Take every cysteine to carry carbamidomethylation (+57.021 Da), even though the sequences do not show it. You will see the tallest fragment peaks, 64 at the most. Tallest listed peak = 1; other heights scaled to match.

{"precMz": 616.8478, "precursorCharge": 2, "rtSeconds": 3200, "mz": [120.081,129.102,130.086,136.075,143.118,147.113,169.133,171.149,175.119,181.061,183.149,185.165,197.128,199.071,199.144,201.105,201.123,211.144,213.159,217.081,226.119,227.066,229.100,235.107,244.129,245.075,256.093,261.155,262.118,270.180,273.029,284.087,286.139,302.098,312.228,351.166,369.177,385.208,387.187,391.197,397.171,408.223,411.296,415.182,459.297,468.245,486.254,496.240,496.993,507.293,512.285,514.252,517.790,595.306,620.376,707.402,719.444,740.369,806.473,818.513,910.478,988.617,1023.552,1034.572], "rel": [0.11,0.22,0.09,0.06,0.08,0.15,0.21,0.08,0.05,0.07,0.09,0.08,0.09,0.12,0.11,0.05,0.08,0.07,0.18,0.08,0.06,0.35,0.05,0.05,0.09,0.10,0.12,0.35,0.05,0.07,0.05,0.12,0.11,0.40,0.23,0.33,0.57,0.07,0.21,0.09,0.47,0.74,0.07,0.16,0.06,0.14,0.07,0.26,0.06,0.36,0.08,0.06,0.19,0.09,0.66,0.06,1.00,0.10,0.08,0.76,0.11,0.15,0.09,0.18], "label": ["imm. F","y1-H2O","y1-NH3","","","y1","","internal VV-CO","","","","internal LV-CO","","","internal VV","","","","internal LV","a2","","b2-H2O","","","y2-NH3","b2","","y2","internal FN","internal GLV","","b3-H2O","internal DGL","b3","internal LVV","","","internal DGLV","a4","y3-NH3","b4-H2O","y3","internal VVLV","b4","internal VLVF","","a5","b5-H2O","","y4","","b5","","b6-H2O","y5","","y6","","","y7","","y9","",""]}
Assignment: EDGLVVLVFNK, probability 0.99
Calculated monoisotopic mass: 1231.6812 Da
Error: -0.2 ppm
Share of listed intensity explained: 71%
Cleavages seen: 9 of 10
Species: Homo sapiens
Observed mass: 1231.681 Da
Residues whose order the peaks leave open: E1-D2

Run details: Organism(s): Homo sapiens. Precursors were fragmented using HCD.